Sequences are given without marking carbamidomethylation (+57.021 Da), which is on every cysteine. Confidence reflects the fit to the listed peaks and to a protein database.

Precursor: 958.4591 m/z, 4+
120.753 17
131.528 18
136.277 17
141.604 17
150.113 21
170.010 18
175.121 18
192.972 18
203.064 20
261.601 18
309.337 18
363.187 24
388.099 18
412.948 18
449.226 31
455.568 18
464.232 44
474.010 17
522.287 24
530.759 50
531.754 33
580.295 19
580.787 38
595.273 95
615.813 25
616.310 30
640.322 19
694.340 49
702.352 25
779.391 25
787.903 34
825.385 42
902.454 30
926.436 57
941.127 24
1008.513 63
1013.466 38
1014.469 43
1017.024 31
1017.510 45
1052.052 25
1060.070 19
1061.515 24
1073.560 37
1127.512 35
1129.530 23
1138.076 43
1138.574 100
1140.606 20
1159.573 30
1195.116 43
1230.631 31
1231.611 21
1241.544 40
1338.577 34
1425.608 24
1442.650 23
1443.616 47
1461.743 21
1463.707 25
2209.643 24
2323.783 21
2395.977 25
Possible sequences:
1. HRLNSTGMYVANTKPGGFTIEISN(deam)NNSTMVMTGMR 45%
2. HRLNSTGMYVANTKPGGFTIEISNN(deam)NSTMVMTGMR 20%
3. HRLNSTGMYVAN(deam)TKPGGFTIEISNNNSTMVMTGMR 20%
These differ only in where the modification sits.
Precursor neutral mass: 3829.807 Da
Peak identities, assuming the first:
* 175.121 = y1
* 363.187 = y3
* 449.226 = b8(2+)
* 464.232 = y4
* 530.759 = b9(2+)
* 580.295 = b10(2+)
* 595.273 = y5
* 615.813 = b11(2+)
* 616.310 = b11(2+) iso1
* 694.340 = y6
* 825.385 = y7
* 926.436 = y8
* 1008.513 = b19-NH3(2+)
* 1013.466 = y9
* 1014.469 = y9 iso1
* 1017.024 = b19(2+)
* 1073.560 = b20(2+)
* 1127.512 = y10
* 1129.530 = y21(2+)
* 1138.076 = b21(2+)
* 1138.574 = b21(2+) iso1
* 1159.573 = b10
* 1230.631 = b11
* 1241.544 = y11
* 1338.577 = y12-H2O
* 1425.608 = y13-H2O
* 1443.616 = y13

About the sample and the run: The proteins were cleaved with trypsin. The peptide ions were fragmented by HCD; the mass spectrometer was Orbitrap Exploris 480.